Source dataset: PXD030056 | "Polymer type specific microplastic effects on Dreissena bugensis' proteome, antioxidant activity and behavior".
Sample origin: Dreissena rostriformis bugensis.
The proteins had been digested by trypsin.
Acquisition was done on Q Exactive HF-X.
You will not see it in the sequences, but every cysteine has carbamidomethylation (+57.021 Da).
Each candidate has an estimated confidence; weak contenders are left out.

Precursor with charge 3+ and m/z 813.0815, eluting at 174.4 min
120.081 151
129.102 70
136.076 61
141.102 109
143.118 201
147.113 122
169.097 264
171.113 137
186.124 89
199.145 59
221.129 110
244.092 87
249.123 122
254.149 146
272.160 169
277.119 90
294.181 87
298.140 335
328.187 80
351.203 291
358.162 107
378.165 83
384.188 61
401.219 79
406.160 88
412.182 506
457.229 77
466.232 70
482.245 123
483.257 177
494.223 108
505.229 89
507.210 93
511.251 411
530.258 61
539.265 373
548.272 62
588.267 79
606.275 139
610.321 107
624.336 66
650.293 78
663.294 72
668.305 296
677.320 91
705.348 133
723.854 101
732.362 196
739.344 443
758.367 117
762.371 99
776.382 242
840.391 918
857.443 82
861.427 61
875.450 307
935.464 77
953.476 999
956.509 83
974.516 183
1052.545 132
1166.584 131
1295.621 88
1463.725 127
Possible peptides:
1. GITFEEVVVPAENVLTAEGMGFK (0.99)
Modified residues: none | Formula: C110H173N25O35S | Explained intensity: 88% | Backbone bonds with an ion: 19 of 22 | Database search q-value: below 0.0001 | Protein match: Medium-chain specific acyl-CoA dehydrogenase, mitochondrial (DPMN_179568, A0A9D4IKW3) | Observed mass: 2436.223 Da | Residues whose order the peaks leave open: G1-I2, F4-E5, P10-A11
Annotated peaks: 120.081 (F immonium), 129.102 (y1-H2O), 141.102 (internal-PA-CO), 143.118 (a2), 147.113 (y1), 169.097 (internal-PA), 171.113 (b2), 199.145 (internal-VV), 221.129 (internal-TF-CO), 244.092 (internal-EN), 249.123 (internal-TF), 254.149 (b3-H2O), 272.160 (b3), 277.119 (internal-FE), 294.181 (y2), 298.140 (internal-PAE), 328.187 (internal-EVV), 351.203 (y3), 358.162 (internal-EEV), 378.165 (internal-TFE), 401.219 (b4-H2O), 406.160 (internal-FEE), 412.182 (y8-NH3++), 457.229 (internal-EEVV), 482.245 (y4), 505.229 (internal-FEEV), 507.210 (internal-TFEE), 511.251 (internal-PAENV), 530.258 (b5-H2O), 539.265 (y5), 548.272 (b5), 624.336 (internal-PAENVL), 650.293 (y6-H2O), 668.305 (y6), 677.320 (b6), 723.854 (y14-NH3++), 732.362 (y14++), 739.344 (y7), 758.367 (b7-H2O), 776.382 (b7), 840.391 (y8), 857.443 (b8-H2O), 875.450 (b8), 935.464 (y9-H2O), 953.476 (y9), 956.509 (b9-H2O), 974.516 (b9), 1052.545 (y10), 1166.584 (y11), 1295.621 (y12), 1463.725 (y14)